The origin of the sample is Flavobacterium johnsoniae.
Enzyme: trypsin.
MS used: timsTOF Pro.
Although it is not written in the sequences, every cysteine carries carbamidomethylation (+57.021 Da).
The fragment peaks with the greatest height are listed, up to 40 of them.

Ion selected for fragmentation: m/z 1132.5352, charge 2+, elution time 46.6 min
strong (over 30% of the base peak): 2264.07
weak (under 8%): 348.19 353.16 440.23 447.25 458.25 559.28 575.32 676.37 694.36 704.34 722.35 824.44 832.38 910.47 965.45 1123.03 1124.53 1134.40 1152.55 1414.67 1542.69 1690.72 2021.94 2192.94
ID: GWLTTYQDFNQSFTQVSNK
Reliability: firm, 99%
Chemical formula: C102H146N26O33; Theoretical neutral mass: 2263.0546 Da; Mass error: +0.6 ppm; Share of listed intensity explained: 83%
Assigned peaks:
| m/z | ion |
|---|---|
| 348.19 | y3 |
| 447.25 | y4 |
| 575.32 | y5 |
| 676.37 | y6 |
| 910.47 | y8 |
| 1152.55 | y10 |
| 1414.67 | y12 |
| 1542.69 | y13 |
| 559.28 | b5 |
| 722.35 | b6 |
| 965.45 | b8 |
| 440.23 | b4-H2O |
| 704.34 | b6-H2O |
| 694.36 | a6 |
| 2264.07 | p |